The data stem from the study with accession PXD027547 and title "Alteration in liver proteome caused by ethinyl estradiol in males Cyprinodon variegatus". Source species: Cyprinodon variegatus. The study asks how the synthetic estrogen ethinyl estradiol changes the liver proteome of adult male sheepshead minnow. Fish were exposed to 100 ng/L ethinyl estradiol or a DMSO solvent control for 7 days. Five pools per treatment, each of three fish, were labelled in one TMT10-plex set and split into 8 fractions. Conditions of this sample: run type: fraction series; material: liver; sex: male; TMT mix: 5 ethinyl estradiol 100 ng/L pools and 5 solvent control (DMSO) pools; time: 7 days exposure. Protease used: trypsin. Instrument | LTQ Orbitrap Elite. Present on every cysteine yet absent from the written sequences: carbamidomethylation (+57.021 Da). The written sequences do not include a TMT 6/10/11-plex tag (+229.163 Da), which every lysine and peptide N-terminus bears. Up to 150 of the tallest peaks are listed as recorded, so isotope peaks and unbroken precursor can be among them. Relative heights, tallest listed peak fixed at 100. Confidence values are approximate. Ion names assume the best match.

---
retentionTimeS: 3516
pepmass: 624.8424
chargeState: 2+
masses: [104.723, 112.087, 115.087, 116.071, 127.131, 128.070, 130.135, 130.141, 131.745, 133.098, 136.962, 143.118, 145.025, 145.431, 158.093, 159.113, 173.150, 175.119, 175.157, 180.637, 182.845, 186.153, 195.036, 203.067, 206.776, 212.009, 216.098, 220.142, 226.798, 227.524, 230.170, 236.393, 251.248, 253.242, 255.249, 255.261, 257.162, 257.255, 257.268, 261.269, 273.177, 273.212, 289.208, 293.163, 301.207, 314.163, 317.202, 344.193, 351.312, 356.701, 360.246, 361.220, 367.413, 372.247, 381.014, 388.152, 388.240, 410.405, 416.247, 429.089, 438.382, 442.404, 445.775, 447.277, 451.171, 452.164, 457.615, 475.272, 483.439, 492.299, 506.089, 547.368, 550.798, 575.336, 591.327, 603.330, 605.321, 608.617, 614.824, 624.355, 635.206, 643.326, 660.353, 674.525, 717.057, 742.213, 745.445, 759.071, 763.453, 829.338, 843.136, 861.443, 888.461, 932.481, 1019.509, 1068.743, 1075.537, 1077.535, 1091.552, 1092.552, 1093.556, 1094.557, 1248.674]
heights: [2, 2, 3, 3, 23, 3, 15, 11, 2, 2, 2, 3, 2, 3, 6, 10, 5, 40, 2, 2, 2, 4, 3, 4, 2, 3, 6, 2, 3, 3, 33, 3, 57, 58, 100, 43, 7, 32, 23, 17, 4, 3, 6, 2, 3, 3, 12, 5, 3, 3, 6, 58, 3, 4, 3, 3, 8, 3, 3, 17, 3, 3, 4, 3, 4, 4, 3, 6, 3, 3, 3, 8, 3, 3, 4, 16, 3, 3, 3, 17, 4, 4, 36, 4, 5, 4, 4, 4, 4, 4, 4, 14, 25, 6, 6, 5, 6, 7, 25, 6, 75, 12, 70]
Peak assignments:
y1	175.12
y3	361.22
y8	861.44
y9	932.48
b1	317.20
b2	388.24
b3	475.27
b4	603.33
b5	660.35
b7	888.46
y1-NH3	158.09
y2-NH3	257.16
y3-NH3	344.19
b5-NH3	643.33
a1	289.21
a2	360.25
a3	447.28
a4	575.34
p	1248.67
imm. R-NH3	112.09
tag ion	230.17
reporter ion	127.13
reporter ion	130.14
reporter ion	130.14
Interpretation: SASQGIDSVR
How sure: high, 99%
Modifications: only the fixed ones
Monoisotopic mass: 1247.6673 Da
Backbone bonds with an ion: 7 of 9
Organism: Cyprinodon variegatus
Observed mass: 1247.670 Da
Peptide ends: one end was not made by the enzyme